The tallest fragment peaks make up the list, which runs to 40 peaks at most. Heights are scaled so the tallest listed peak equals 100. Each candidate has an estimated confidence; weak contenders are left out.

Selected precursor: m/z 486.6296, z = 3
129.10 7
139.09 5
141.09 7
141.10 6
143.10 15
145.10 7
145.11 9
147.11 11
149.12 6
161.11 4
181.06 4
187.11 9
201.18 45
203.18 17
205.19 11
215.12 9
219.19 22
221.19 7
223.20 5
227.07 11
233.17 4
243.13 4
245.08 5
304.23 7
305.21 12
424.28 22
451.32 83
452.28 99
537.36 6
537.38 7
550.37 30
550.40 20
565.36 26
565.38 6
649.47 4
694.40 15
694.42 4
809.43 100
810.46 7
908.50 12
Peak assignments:
- y1, 451.32
- y2, 550.40
- y3, 649.47
- b1, 452.28
- b2, 565.36
- b3, 694.40
- b4, 809.43
- b5, 908.50
- a1, 424.28
- a2, 537.38
- int. ED-H2O, 227.07
- int. LE, 243.13
- int. ED, 245.08
- intact tag, 305.21
Rank 1: [+304.2054]-FLEDVVK[+304.2054]
Confidence: 99%
Mods: an iTRAQ 8-plex tag on the N-terminus and an iTRAQ 8-plex tag on K7; Molecular formula: C54[13C]14H112N14[15N]2O18; Error: -5.6 ppm; Intensity explained: 61%; Cleavages seen: 6 of 6; Measured neutral mass: 1456.867 Da

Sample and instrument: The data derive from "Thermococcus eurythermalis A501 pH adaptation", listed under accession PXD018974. Sampled organism(s): Thermococcus eurythermalis. The sample: strain: A501; material: cells; medium: Thermococcales rich medium; time: mid-exponential phase; mixed conditions: pH 4, pH 7 (control), pH 9; genome: CP008887-CP008888. Enzyme: trypsin. Source instrument: TripleTOF 5600.